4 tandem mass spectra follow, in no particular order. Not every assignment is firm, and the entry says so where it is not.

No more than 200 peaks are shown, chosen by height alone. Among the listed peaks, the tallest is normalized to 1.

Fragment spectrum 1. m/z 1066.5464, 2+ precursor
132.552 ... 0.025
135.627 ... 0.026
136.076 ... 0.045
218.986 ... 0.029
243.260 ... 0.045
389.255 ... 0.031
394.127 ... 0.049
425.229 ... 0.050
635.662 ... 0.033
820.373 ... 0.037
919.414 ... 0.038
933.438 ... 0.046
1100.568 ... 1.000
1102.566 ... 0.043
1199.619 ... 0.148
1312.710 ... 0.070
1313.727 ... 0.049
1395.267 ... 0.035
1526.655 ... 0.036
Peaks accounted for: 389.255 [y3 +TLR], 1100.568 [y11], 1199.619 [y12 +V], 1312.710 [y13 +L], 820.373 [b7], 933.438 [b8 +L], 136.076 [Imm-Y]
Assignment: AEDYDLLLVPGGTVNADTLR (confidence 0.60)
Measured neutral mass: 2131.078 Da

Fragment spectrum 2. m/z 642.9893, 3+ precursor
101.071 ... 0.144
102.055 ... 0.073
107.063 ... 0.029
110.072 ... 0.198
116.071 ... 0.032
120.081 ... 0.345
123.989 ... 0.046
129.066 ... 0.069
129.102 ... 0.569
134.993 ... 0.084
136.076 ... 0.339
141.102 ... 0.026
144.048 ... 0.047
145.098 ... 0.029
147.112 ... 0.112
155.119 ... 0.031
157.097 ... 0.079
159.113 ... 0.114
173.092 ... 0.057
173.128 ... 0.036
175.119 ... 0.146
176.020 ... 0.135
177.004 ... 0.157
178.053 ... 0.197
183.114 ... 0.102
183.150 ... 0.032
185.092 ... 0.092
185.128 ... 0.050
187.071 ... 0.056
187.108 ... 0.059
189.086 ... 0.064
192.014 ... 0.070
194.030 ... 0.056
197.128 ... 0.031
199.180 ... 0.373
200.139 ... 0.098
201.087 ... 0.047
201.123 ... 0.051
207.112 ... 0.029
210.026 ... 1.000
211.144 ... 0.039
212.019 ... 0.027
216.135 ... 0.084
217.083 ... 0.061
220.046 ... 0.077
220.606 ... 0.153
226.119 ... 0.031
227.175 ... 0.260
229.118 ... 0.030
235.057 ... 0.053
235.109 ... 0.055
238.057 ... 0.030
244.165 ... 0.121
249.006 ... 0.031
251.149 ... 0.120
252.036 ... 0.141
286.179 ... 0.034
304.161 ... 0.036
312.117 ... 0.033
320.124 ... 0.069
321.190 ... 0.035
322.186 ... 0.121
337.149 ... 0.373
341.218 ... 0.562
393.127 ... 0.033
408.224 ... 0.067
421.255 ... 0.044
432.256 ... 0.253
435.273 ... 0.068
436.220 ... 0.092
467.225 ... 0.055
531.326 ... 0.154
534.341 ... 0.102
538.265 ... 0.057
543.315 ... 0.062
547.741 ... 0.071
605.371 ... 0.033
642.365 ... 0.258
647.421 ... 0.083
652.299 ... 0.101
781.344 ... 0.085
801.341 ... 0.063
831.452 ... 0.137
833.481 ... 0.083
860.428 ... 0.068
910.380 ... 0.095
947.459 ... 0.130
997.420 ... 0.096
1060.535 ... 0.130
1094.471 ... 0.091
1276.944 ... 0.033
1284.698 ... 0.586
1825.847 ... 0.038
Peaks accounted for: 175.119 [y1 +R], 304.161 [y2 +E], 467.225 [y3 +Y], 538.265 [y4 +A], 652.299 [y5 +N], 781.344 [y6 +E], 910.380 [y7 +E], 997.420 [y8 +S], 1094.471 [y9 +P], 547.741 [y9(2+)], 251.149 [b2 +IH], 322.186 [b3 +A], 435.273 [b4 +I], 534.341 [b5 +V], 647.421 [b6 +L], 833.481 [b8 +AD], 102.055 [Imm-E], 110.072 [Imm-H], 136.076 [Imm-Y]
Assignment: IHAIVLADPSEENAYER (confidence 0.99)
Molecular formula: C84H131N23O29 | Backbone bonds with an ion: 14 of 16 | Measured neutral mass: 1925.946 Da

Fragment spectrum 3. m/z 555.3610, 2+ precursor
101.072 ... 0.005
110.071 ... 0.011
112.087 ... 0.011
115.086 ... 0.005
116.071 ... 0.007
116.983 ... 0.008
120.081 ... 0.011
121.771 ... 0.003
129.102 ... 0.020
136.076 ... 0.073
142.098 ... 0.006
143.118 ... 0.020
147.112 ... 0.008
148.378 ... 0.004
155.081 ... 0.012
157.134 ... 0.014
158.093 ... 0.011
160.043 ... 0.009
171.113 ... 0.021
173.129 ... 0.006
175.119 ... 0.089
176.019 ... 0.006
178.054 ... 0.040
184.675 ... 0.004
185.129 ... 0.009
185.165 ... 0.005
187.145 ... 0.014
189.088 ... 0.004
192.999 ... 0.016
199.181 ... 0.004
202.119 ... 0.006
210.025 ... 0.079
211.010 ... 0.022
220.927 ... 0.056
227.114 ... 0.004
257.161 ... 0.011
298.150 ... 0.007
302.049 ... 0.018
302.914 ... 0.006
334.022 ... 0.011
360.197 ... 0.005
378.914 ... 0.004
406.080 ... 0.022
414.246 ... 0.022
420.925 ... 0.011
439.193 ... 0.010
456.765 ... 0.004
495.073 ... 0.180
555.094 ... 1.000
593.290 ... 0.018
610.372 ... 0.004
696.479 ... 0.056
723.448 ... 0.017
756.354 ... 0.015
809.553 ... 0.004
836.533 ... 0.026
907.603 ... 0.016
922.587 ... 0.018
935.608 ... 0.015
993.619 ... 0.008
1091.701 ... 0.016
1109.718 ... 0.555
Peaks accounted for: 175.119 [y1 +R], 696.479 [y6], 171.113 [b2 +VA], 414.246 [b4 +SR], 610.372 [b6 +PV], 723.448 [b7 +L], 836.533 [b8 +L], 935.608 [b9 +V], 158.093 [y1-NH3], 257.161 [y2-NH3], 922.587 [y8-NH3], 993.619 [y9-NH3], 143.118 [a2], 1109.718 [precursor], 112.087 [Imm-R-NH3]
Assignment: VASRPVLLVR (confidence 0.99)
Molecular formula: C50H92N16O12 | Backbone bonds with an ion: 6 of 9 | Measured neutral mass: 1108.707 Da

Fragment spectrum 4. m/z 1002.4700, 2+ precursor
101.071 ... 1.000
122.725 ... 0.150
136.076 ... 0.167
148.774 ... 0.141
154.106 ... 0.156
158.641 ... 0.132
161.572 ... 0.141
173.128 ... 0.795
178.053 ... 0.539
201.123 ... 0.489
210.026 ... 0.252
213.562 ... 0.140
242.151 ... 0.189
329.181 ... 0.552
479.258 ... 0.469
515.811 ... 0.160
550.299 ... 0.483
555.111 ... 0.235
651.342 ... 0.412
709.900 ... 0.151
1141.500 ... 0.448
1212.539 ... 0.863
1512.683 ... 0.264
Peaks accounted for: 479.258 [y5], 550.299 [y6 +A], 651.342 [y7 +T], 1141.500 [y11], 1212.539 [y12 +A], 1512.683 [y16], 201.123 [b2 +SL], 329.181 [b3 +Q], 173.128 [a2], 242.151 [internal LQ], 101.071 [Imm-Q], 136.076 [Imm-Y]
Assignment: SLQYGGSVAC(+57.02)C(+57.02)GLTAGAGFK (confidence 0.90)
Molecular formula: C85H134N24O28S2 | Backbone bonds with an ion: 8 of 19 | Measured neutral mass: 2002.925 Da

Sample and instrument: Protein cleavage by trypsin. Spectra were acquired on Orbitrap Fusion. The peak lists were processed by MaxQuant, which moves fragments of known charge to their 1+ m/z.